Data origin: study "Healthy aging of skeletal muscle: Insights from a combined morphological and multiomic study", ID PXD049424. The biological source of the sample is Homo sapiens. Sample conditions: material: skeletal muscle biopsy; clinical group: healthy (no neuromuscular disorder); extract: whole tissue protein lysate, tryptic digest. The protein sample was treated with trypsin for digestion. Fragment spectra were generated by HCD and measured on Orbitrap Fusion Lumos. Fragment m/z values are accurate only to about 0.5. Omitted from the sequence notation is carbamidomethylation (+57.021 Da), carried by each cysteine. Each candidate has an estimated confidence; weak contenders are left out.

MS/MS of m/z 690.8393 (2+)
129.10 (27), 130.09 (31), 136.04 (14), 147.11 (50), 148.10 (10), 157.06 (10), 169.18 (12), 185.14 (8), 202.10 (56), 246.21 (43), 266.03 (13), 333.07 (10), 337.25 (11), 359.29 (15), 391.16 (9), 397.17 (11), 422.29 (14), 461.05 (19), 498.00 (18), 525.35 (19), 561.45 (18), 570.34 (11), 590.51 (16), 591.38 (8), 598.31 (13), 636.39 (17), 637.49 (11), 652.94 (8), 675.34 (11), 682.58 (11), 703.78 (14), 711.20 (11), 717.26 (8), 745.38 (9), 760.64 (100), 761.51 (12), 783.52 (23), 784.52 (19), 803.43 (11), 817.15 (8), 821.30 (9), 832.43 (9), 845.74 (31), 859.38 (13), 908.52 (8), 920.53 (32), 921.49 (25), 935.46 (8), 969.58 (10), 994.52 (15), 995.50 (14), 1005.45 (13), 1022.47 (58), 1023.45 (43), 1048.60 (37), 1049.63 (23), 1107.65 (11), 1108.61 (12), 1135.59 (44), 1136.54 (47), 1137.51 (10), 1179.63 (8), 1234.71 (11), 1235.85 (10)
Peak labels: 129.10 is y1-H2O | 130.09 is y1-NH3 | 136.04 is immonium Y | 147.11 is y1 | 185.14 is b2-NH3 | 202.10 is b2 | 246.21 is y2 | 333.07 is b3 | 359.29 is y3 | 461.05 is y8^2 or b5 | 561.45 is y5-H2O | 590.51 is y11^2 | 598.31 is b6 | 636.39 is y6 | 717.26 is a7 | 745.38 is b7 | 783.52 is y7 | 859.38 is b9 | 920.53 is y8 | 1005.45 is b10-NH3 | 1022.47 is b10 | 1023.45 is b10 isotope | 1048.60 is y10 | 1049.63 is y10 isotope | 1135.59 is b11 | 1179.63 is y11 | 1234.71 is b12
Candidates:
#1 SNMGAHFGGYLVK, 99%
Monoisotopic mass: 1379.6656 Da
Precursor error: -1.1 ppm
Intensity explained: 53%
Bonds covered: 9 of 12
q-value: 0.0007
Protein match: Troponin T, slow skeletal muscle (TNNT1, P13805)
Position in protein: 155-167
Species: Homo sapiens
Observed mass: 1379.664 Da
Residues whose order the peaks leave open: S1-N2, G4-A5